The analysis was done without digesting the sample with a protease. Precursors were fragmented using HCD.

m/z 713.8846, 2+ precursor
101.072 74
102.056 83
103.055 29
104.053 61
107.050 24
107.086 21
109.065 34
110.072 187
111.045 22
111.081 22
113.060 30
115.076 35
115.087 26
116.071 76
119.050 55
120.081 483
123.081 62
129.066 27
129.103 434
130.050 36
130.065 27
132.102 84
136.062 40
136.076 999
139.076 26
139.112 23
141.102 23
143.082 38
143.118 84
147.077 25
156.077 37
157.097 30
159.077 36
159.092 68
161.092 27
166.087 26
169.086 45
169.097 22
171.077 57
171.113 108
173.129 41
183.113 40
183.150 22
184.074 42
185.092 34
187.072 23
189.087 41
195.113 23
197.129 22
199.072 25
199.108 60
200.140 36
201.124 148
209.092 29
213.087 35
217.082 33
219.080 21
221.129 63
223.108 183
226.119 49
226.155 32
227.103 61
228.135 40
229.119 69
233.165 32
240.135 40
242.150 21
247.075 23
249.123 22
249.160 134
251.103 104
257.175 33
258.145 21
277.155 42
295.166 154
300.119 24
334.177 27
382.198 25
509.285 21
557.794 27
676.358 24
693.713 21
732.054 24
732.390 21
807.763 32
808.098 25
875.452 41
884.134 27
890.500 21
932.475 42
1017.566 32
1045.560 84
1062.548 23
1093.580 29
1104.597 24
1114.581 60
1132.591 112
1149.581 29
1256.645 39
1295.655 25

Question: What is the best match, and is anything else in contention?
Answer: VAYWRQAGLSYI [99%]

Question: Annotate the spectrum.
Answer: 101.072: imm Q | 132.102: y(1) | 136.076: imm Y | 143.118: a(2) | 159.092: imm W | 171.113: b(2) | 240.135: int GLS-H2O | 242.150: int AGL | 258.145: int GLS | 277.155: y(2)-H2O | 295.166: y(2) | 334.177: b(3) | 382.198: y(3) | 557.794: b(10)-H2O^2+ | 676.358: b(5) | 875.452: b(7) | 932.475: b(8) | 1017.566: a(9) | 1045.560: b(9) | 1093.580: y(9) | 1104.597: a(10) | 1114.581: b(10)-H2O | 1132.591: b(10) | 1256.645: y(10) | 1295.655: b(11)

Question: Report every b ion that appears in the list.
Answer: b2, b3, b5, b7, b8, b9, b10 and b11.